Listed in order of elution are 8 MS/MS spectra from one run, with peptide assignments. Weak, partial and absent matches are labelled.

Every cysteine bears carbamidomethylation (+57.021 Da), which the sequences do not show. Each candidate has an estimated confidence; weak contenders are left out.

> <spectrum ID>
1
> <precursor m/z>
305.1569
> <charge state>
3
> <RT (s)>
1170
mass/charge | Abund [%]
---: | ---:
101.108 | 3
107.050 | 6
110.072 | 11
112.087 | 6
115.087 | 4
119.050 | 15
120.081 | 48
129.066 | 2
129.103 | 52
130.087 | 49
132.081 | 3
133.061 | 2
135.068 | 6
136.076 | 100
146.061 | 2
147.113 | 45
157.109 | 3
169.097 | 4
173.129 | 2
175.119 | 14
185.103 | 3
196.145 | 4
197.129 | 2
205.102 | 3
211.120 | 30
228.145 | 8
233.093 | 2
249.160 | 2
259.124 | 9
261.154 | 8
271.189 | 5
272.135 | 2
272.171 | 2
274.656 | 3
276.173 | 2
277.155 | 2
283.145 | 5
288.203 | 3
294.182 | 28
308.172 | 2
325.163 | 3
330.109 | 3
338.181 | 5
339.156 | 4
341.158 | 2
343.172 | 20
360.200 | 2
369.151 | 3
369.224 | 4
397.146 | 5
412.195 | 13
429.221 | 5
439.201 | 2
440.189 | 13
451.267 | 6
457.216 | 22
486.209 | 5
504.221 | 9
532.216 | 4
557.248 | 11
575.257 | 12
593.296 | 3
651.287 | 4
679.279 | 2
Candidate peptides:
1. ARDNYFK (highly likely, 85%)
Modified residues: none; Explained intensity: 66%
What each peak is: K immonium (101.11), R-NH3 immonium (112.09), F immonium (120.08), y1-H2O (129.10), y1-NH3 (130.09), Y immonium (136.08), y1 (147.11), b2-NH3 (211.12), b2 (228.15), internal RD (272.14), y2-H2O (276.17), y2-NH3 (277.16), y2 (294.18), b3-H2O (325.16), b3 (343.17), a4 (429.22), b4-H2O (439.20), b4-NH3 (440.19), b4 (457.22)

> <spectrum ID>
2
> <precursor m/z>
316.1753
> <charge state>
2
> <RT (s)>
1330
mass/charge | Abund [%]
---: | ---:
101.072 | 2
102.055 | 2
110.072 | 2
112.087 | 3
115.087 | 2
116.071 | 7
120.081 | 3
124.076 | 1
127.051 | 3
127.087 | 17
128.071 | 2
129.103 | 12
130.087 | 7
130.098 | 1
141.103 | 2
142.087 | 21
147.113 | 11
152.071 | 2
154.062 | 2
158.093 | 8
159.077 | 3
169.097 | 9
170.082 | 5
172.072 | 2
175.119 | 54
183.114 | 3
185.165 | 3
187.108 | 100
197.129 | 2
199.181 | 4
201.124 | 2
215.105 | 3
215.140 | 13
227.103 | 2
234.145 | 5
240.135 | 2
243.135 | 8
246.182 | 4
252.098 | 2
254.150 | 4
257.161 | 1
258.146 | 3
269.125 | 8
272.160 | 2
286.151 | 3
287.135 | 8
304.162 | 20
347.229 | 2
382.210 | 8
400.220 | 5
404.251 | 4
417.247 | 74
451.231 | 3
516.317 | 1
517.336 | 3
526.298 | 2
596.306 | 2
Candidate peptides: unassigned

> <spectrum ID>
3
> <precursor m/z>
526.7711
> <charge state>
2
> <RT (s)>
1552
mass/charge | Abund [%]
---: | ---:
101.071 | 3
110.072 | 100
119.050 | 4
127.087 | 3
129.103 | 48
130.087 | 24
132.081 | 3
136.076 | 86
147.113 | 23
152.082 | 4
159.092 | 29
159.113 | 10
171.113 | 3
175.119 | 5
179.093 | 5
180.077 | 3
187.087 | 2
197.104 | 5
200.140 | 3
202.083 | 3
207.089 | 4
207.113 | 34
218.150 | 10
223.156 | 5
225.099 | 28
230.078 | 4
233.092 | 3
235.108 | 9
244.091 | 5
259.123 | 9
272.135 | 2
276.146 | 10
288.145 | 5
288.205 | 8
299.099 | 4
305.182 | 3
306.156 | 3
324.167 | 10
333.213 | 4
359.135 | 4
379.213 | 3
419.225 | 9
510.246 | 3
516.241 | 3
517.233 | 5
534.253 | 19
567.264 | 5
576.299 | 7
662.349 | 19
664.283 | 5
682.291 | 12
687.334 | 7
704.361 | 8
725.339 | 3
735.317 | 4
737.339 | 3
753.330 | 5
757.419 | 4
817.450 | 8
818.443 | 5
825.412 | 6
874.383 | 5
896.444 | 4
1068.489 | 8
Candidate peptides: no peptide assigned
Seems to contain ions of: HSVWGDAYKDNSAK (3+), giving y1 (147.11), y2 (218.15), b2 (225.10), y3 (305.18), b3 (324.17), y4 (419.23), b4 (510.25), y5 (534.25), b5 (567.26), y6 (662.35), b6 (682.29), b7 (753.33), y7 (825.41), y8 (896.44), y10 (1068.49)

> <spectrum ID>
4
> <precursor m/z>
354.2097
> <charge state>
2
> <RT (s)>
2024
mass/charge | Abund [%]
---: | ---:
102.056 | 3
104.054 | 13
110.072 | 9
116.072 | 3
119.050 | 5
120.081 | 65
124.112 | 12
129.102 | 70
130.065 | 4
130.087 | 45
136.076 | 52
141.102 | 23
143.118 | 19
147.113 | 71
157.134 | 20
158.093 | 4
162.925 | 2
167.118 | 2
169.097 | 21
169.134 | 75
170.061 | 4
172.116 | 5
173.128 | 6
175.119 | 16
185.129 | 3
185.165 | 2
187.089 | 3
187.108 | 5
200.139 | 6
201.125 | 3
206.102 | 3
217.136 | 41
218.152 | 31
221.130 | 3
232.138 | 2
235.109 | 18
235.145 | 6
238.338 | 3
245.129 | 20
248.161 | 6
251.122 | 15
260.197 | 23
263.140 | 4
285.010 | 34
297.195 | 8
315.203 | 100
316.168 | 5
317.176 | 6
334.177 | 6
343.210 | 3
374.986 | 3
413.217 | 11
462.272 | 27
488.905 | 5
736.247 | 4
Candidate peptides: none found

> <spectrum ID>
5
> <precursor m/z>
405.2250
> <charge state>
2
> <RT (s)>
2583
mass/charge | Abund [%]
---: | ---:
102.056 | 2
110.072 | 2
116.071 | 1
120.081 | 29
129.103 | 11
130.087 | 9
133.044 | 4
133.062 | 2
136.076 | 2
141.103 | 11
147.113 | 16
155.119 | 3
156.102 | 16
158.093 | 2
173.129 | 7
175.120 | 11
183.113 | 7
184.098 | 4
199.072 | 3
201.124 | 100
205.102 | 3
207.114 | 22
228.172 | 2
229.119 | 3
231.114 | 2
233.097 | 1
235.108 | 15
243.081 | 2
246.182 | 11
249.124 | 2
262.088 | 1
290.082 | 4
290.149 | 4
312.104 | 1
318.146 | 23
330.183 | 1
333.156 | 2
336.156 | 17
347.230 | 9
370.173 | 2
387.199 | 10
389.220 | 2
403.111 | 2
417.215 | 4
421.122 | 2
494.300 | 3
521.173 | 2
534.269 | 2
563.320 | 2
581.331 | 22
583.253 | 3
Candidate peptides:
1. DISFTVK (highly likely, 90%)
Modified residues: none; Explained intensity: 71%
What each peak is: F immonium (120.08), y1-H2O (129.10), y1-NH3 (130.09), y1 (147.11), a2 (201.12), internal SF-CO (207.11), y2-H2O (228.17), b2 (229.12), internal FT-H2O (231.11), internal SF (235.11), y2 (246.18), internal FT (249.12), internal SFT-H2O (318.15), internal SFT (336.16), y3 (347.23), y4 (494.30), y5-H2O (563.32), y5 (581.33)

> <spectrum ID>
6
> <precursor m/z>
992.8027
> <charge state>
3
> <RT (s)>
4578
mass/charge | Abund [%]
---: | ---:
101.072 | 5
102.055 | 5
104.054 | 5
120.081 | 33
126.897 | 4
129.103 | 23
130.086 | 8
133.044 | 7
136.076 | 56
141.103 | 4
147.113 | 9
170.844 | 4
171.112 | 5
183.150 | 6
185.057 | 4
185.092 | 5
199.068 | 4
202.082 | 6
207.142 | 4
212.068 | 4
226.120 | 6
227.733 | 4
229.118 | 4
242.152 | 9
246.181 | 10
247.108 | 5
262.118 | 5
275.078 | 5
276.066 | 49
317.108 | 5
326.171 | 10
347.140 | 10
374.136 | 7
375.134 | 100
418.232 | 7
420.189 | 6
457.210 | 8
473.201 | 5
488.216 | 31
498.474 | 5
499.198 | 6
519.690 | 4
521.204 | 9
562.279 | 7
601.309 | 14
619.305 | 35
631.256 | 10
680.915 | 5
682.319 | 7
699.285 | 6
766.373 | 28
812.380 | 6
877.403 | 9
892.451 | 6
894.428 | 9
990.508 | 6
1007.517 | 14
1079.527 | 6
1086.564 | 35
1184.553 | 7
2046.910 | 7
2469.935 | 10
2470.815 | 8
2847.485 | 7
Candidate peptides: none found
Seems to contain ions of: CDVLIQNCVFNNASNFAIQFGGSGDVK (3+), giving y1 (147.11), y2 (246.18), b2 (276.07), b3 (375.13), y4 (418.23), b4 (488.22), y6 (562.28), y7 (619.31), y8 (766.37), y9 (894.43), y10 (1007.52)

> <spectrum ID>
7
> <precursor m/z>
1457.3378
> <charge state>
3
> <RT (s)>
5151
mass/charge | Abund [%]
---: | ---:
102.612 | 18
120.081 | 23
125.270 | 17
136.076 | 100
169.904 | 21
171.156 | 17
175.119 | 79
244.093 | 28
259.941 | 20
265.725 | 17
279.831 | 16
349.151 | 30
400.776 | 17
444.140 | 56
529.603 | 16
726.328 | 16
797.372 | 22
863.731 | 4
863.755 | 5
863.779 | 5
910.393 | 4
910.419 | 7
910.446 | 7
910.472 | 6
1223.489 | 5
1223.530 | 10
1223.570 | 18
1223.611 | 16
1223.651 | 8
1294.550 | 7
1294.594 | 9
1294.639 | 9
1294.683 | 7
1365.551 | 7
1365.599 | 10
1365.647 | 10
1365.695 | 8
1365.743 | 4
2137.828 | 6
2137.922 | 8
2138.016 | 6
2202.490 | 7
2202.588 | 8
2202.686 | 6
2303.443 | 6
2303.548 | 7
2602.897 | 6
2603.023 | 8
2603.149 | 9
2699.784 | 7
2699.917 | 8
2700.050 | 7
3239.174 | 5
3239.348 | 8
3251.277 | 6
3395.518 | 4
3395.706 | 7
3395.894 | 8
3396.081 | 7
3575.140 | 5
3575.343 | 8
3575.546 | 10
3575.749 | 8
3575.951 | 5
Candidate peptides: none found

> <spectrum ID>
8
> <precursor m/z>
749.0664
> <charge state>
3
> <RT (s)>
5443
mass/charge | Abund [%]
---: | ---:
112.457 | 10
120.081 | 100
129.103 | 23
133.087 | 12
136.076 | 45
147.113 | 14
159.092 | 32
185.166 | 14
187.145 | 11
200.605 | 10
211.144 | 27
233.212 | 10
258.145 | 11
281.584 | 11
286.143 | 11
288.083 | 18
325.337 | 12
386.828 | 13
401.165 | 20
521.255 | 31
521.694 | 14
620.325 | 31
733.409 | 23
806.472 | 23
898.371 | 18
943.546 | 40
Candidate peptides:
1. IDDGIEWVFINPLIVGTSEK (highly likely, 90%)
Modified residues: none; Explained intensity: 63%
What each peak is: F immonium (120.08), y1-H2O (129.10), y1 (147.11), W immonium (159.09), internal PL (211.14), y2-H2O (258.15), internal DDG (288.08), b4 (401.17), y5 (521.26), y6 (620.33), y7 (733.41), y9 (943.55)

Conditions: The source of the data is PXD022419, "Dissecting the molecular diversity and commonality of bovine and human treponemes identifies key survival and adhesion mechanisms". Sample details: material: cell pellet. For digestion, trypsin was used. Acquired on Q Exactive.